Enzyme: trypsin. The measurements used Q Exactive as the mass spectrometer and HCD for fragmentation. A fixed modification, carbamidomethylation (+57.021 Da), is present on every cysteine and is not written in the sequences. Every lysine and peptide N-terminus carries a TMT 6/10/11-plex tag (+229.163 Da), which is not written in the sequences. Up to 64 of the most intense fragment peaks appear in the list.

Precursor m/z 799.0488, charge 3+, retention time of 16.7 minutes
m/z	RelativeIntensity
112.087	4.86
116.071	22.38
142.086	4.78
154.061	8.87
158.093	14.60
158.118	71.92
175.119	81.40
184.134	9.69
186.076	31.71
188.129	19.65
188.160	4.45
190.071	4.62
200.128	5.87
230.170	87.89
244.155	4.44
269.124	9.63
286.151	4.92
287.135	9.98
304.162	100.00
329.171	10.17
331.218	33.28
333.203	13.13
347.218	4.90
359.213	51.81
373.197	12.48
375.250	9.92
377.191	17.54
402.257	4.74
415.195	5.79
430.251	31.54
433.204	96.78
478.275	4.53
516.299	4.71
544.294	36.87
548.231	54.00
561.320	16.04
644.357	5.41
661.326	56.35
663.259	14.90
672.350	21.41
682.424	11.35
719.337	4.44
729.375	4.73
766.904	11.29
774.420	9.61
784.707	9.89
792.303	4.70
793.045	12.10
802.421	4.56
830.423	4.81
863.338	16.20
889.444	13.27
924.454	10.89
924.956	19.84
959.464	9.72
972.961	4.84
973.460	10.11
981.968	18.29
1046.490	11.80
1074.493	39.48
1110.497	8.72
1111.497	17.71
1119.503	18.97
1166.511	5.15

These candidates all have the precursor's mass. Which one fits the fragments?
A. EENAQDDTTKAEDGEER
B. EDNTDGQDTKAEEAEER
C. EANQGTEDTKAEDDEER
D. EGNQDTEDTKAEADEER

Selected: C, EANQGTEDTKAEDDEER. b and y ions that find a matching peak: 6 for A, 6 for B, 21 for C and 8 for D.

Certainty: almost certain, 99%
Peaks accounted for: R-NH3 immonium at 112.087; y1-NH3 at 158.093; y1 at 175.119; cleaved tag at 230.170; y2-H2O at 286.151; y2-NH3 at 287.135; y2 at 304.162; a1 at 331.218; b1 at 359.213; a2 at 402.257; y3-H2O at 415.195; b2 at 430.251; y3 at 433.204; a3 at 516.299; b3 at 544.294; y4 at 548.231; a4 at 644.357; y9++ at 661.326; y5 at 663.259; b4 at 672.350; b5 at 729.375; b10++ at 766.904; y6 at 792.303; p-H2O+++ at 793.045; b11++ at 802.421; b6 at 830.423; y7 at 863.338; b13++ at 924.454; b13++ isotope at 924.956; b7 at 959.464; b14-H2O++ at 972.961; b14-NH3++ at 973.460; b14++ at 981.968; b15++ at 1046.490; b8 at 1074.493